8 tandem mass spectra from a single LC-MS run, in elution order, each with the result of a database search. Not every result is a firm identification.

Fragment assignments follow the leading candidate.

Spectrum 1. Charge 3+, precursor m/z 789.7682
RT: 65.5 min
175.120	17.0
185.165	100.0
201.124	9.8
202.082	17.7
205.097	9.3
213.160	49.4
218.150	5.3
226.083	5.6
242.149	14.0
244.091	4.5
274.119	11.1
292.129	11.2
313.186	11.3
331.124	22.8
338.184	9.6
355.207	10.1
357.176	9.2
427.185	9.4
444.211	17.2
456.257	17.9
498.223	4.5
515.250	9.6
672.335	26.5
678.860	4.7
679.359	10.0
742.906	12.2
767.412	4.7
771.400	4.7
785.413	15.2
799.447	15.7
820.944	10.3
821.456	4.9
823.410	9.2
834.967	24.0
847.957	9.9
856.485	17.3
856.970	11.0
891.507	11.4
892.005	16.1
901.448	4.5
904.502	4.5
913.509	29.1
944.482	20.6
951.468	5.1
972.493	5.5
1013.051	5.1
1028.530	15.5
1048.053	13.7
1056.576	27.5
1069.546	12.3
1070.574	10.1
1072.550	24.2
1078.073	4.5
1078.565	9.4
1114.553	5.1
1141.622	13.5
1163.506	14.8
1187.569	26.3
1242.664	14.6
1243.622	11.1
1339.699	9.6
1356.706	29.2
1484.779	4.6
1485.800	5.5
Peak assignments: no assignments
Plausible peptides: none found

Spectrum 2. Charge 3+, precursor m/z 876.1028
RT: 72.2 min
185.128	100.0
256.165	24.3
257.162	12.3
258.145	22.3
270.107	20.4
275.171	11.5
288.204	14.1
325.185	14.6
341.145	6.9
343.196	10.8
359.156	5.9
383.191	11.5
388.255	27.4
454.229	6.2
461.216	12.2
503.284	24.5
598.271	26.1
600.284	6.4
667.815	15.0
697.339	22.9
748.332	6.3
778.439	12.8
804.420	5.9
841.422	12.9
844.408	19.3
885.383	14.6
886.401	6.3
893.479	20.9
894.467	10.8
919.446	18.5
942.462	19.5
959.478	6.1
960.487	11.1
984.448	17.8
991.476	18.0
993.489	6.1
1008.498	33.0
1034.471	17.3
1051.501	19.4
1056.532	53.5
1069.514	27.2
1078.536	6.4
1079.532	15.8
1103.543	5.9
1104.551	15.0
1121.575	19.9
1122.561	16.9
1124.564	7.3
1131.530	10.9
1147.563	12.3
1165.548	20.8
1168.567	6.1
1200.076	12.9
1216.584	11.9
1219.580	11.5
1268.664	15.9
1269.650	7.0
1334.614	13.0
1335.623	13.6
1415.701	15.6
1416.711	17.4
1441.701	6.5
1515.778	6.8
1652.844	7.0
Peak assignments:
y2 +QK 275.171
y3 +L 388.255
y4 +D 503.284
y6 +FK 778.439
y7 +D 893.479
y8 +D 1008.498
y9 +L 1121.575
y10 +F 1268.664
y11 +F 1415.701
y15²⁺ 959.478
b2 +AI 185.128
b3 +A 256.165
b4 +S 343.196
y2-H2O 257.162
y2-NH3 258.145
y8-NH3 991.476
y9-NH3 1104.551
b4-H2O 325.185
b5-H2O 454.229
y11+i 1416.711
Plausible peptides:
1. AIASEPHHEHVFFLDDFKDLQK via the M+3 peak [99%]
Elemental formula: C121H175N31O35

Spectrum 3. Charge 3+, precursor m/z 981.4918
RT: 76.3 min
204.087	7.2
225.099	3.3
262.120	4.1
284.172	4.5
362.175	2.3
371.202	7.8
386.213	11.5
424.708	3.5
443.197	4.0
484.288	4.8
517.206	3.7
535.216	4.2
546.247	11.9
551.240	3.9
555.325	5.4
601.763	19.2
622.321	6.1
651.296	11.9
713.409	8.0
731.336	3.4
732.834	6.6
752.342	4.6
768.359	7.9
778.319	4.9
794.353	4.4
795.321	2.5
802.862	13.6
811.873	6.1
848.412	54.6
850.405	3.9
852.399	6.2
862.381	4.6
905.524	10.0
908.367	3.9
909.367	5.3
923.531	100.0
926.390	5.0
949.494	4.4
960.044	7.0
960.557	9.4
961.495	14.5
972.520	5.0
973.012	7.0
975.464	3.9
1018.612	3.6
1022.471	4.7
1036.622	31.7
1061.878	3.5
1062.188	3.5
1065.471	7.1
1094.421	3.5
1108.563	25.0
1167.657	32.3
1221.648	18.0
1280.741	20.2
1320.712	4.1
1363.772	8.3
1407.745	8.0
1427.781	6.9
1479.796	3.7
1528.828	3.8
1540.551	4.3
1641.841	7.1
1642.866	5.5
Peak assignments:
y6 622.321
y8 +PE 848.412
y8²⁺ 424.708
y9 +L 961.495
y10 +F 1108.563
y11 +I 1221.648
y12 +V 1320.712
y13 +S 1407.745
y15 +YA 1641.841
b9 1065.471
b10²⁺ +H 601.763
b11²⁺ +V 651.296
b12²⁺ +Y 732.834
b13²⁺ +A 768.359
b14²⁺ +S 811.873
b14-H2O²⁺ 802.862
b15-H2O²⁺ 852.399
prec-H2O³⁺ 975.464
int(QQYD) 535.216
Plausible peptides:
1. TPFGQQQYDHVYASVIFLPETSATSR [90%]
Elemental formula: C133H196N34O42
Precursor mass error: +9.8 ppm

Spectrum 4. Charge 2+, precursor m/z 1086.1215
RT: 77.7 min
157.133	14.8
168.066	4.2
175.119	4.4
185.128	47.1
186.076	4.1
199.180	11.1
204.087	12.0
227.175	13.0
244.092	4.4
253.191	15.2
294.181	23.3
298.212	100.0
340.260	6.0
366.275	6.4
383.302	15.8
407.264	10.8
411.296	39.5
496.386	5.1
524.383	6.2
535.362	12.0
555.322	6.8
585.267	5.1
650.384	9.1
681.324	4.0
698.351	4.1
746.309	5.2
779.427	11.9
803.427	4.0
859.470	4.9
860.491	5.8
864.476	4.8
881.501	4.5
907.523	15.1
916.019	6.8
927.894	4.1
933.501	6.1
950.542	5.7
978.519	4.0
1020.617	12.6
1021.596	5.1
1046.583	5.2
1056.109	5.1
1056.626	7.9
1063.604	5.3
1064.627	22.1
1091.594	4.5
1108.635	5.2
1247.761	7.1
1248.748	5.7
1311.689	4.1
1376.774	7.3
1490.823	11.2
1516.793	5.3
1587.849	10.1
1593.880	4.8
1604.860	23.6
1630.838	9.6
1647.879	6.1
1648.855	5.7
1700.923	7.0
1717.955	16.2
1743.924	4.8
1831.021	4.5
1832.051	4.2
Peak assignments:
y2 +FK 294.181
y3 +I 407.264
y4 +K 535.362
y5 +D 650.384
y6 +E 779.427
y7 +K[Carbamyl] 950.542
y8 +L 1063.604
y13 1647.879
b2 +AL 185.128
b3 +L 298.212
b4 +L 411.296
b5 +L 524.383
b8 +NNE 881.501
b10 +NI 1108.635
y7-NH3 933.501
y8-NH3 1046.583
y12-NH3 1516.793
y13-NH3 1630.838
y14-NH3 1743.924
b8-NH3 864.476
b9-NH3 978.519
b10-NH3 1091.594
a2 157.133
a4 383.302
a5 496.386
int(LL-CO) 199.180
int(LL) 227.175
int(NE) 244.092
int(LLL) 340.260
Plausible peptides:
1. ALLLLNNENILK[Carbamyl]EDKIFK [85%]
2. something unlisted [15%]
Elemental formula: C99H167N25O29
Precursor mass error: -3.5 ppm

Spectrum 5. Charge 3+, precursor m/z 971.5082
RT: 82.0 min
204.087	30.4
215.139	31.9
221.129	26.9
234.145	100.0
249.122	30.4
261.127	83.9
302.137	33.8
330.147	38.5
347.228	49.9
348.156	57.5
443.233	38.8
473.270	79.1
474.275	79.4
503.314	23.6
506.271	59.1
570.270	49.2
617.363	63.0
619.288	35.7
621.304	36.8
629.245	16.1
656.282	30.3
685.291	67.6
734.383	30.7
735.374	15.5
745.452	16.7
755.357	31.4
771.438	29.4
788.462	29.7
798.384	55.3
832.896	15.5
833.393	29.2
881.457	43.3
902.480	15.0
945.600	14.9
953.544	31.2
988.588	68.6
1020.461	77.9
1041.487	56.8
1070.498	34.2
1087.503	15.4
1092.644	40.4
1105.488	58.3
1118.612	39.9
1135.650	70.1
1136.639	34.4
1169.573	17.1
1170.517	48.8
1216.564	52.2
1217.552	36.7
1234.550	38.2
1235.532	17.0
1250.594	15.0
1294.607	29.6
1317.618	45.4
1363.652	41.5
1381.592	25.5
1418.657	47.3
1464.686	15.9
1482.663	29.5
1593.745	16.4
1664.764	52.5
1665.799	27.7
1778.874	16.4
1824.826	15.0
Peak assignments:
y2 +SK 234.145
y3 +I 347.228
y5 +GV 503.314
y6 +N 617.363
y7 +K[Carbamyl] 788.462
y9 +SL 988.588
y10 +F 1135.650
b2 +IT 215.139
b8 1020.461
b10 +PV 1216.564
b11 +F 1363.652
b12 +T 1464.686
b13 +E 1593.745
b14 +A 1664.764
b14²⁺ 832.896
y7-NH3 771.438
y10-NH3 1118.612
int(TEA) 302.137
b14²⁺+i 833.393
Plausible peptides:
1. ITC[Carbamidomethyl]DC[Carbamidomethyl]ITRPVFTEAIFSLK[Carbamyl]NGVISK [90%]
Elemental formula: C128H210N34O39S2
Precursor mass error: +3.2 ppm

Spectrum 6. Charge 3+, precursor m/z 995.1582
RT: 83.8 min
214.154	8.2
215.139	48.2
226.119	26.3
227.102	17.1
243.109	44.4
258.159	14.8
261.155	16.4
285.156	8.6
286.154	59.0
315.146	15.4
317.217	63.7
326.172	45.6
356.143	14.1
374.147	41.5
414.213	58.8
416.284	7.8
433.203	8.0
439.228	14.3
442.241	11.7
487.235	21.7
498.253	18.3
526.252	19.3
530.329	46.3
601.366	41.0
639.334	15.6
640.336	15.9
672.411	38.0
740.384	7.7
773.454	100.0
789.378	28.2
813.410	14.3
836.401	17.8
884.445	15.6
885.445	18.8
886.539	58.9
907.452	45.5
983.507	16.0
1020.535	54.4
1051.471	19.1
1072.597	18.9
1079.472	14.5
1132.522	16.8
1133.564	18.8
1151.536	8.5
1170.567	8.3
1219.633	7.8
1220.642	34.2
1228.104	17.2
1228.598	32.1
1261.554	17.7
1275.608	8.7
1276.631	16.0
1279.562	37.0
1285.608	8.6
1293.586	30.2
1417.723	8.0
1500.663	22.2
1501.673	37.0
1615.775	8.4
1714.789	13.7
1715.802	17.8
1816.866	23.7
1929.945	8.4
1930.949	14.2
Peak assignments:
y4²⁺ 261.155
y7 +DAE 836.401
y8 +A 907.452
y9 +L 1020.535
y11 +SI 1220.642
b2 +NQ 243.109
b3 +M 374.147
b4 +I 487.235
b3-H2O 356.143
Plausible peptides:
1. NQMISTLQFQSNDQQSILADAEQFVK [90%]
Elemental formula: C128H203N35O45S
Precursor mass error: +4.5 ppm

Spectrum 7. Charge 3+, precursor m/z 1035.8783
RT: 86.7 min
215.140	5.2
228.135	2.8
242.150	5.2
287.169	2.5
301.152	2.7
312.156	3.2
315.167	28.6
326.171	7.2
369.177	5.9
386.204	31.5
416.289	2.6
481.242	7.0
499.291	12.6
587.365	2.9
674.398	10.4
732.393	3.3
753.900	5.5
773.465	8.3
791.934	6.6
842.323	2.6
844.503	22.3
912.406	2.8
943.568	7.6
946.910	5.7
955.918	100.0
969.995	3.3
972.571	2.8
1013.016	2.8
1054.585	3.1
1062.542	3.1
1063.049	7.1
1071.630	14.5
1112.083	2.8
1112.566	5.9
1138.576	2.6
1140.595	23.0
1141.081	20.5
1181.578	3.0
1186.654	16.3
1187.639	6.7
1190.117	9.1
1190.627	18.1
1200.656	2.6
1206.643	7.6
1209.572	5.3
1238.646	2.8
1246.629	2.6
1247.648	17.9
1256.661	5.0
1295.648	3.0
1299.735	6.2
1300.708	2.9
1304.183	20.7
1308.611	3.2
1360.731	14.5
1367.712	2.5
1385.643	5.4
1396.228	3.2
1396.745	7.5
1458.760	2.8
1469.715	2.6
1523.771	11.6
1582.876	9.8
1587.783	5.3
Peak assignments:
y5 587.365
y6 +S 674.398
y7 +V 773.465
y8 +A 844.503
y9 +V 943.568
y10 +Q 1071.630
y11 +D 1186.654
y12 +L 1299.735
y14 +PW 1582.876
y14²⁺ 791.934
y18²⁺ 1013.016
y19²⁺ +V 1062.542
y20²⁺ +V 1112.083
y21²⁺ +G 1140.595
y22²⁺ +V 1190.117
y23²⁺ +D 1247.648
y24²⁺ +I 1304.183
y25²⁺ +I 1360.731
y26²⁺ +A 1396.228
b3 +SNL 315.167
b4 +A 386.204
b5 +I 499.291
b15 1523.771
y23-H2O²⁺ 1238.646
b4-NH3 369.177
a3 287.169
int(NL) 228.135
y19²⁺+i 1063.049
y22²⁺+i 1190.627
Plausible peptides:
1. SNLAIIDVGVVSGFEPWLDQVAVSGNLKR with a sodium ion in place of a proton (+21.982 Da); the site is not settled [90%]

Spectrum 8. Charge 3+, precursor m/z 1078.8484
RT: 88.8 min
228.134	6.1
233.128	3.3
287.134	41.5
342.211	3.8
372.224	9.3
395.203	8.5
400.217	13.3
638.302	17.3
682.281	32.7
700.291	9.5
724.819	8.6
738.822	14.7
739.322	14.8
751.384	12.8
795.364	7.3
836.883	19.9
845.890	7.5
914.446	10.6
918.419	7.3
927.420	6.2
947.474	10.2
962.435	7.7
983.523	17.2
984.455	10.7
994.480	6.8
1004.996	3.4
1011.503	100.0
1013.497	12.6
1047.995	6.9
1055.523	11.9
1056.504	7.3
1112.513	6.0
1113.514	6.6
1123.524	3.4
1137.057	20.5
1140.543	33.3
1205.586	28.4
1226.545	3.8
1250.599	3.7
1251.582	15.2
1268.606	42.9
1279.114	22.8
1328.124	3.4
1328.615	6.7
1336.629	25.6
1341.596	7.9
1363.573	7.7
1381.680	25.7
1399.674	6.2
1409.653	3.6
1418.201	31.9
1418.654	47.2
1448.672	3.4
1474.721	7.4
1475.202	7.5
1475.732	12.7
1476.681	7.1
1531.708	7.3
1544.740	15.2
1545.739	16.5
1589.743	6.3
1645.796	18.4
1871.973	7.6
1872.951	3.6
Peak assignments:
y3 +GYR 395.203
y5 +GW 638.302
y6 +L 751.384
y7 +Y 914.446
y8 +P 1011.503
y9 +E 1140.543
y10 +Q 1268.606
y11 +L 1381.680
y12 +Y 1544.740
y13 +T 1645.796
y15 +LI 1871.973
y16²⁺ +D[Cation:Na] 1004.996
y17²⁺ +T 1055.523
y18²⁺ +Y 1137.057
y19²⁺ +H 1205.586
y20²⁺ +F 1279.114
y21²⁺ +D 1336.629
y23²⁺ +LY 1474.721
y24²⁺ +N 1531.708
b3 +TAN 287.134
b4 +L 400.217
b8 962.435
b10 +YT 1226.545
b11 +D[Cation:Na] 1363.573
b11²⁺ 682.281
b12²⁺ +L 738.822
b13 +I 1589.743
b13²⁺ 795.364
b14²⁺ +T 845.890
b15²⁺ +Y 927.420
b17²⁺ +LQ 1047.995
b18²⁺ +E 1112.513
y8-NH3 994.480
y9-NH3 1123.524
y10-H2O 1250.599
y10-NH3 1251.582
y21-NH3²⁺ 1328.124
y22-NH3²⁺ 1409.653
b14-H2O²⁺ 836.883
b15-H2O²⁺ 918.419
a4 372.224
int(NL) 228.134
b12²⁺+i 739.322
y21-NH3²⁺+i 1328.615
y12+i 1545.739
Plausible peptides:
1. TANLYDFHYTDLITYLQEPYLGWGYR with a sodium ion in place of a proton (+21.982 Da); the site is not settled [90%]

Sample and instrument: This sample is of Dreissena polymorpha origin. Digestion enzyme: trypsin. The measurements were made on Q Exactive HF.